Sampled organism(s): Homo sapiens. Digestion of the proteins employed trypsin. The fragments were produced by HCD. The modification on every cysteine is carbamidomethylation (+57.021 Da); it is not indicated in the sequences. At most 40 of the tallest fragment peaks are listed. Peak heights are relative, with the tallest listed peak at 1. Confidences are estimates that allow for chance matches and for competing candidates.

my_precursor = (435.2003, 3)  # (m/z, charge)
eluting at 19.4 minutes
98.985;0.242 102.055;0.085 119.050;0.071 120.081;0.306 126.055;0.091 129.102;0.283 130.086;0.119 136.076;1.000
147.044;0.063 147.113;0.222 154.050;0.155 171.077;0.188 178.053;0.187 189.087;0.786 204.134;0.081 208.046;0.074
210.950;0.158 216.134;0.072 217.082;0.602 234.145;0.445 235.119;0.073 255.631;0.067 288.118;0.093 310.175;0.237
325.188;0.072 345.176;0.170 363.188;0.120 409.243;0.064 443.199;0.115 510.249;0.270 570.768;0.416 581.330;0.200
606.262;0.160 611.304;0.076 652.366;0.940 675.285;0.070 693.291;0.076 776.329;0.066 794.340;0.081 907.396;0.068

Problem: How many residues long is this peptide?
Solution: Length: 11 residues.

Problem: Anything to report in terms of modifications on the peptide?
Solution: None to report.

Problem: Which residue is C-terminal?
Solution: That is lysine (K).

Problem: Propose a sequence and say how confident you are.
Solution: YNRGDSTFESK (prob. 99%)

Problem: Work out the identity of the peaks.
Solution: 147.113 [y1], 234.145 [y2], 363.188 [y3], 255.631 [y4²⁺], 611.304 [y5], 570.768 [y10²⁺], 606.262 [b5], 693.291 [b6], 794.340 [b7], 129.102 [y1-H2O], 130.086 [y1-NH3], 216.134 [y2-H2O], 345.176 [y3-H2O], 675.285 [b6-H2O], 776.329 [b7-H2O], 171.077 [internal ST-H2O], 189.087 [internal ST], 217.082 [internal ES], 443.199 [internal NRGD], 102.055 [immonium E], 120.081 [immonium F], 136.076 [immonium Y]

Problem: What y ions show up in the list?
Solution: y1, y2, y3, y4, y5 and y10.

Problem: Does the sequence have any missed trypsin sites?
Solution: 1 found, after R3.

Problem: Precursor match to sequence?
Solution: Calculation gives m/z 435.2020, hence an error of -3.8 ppm.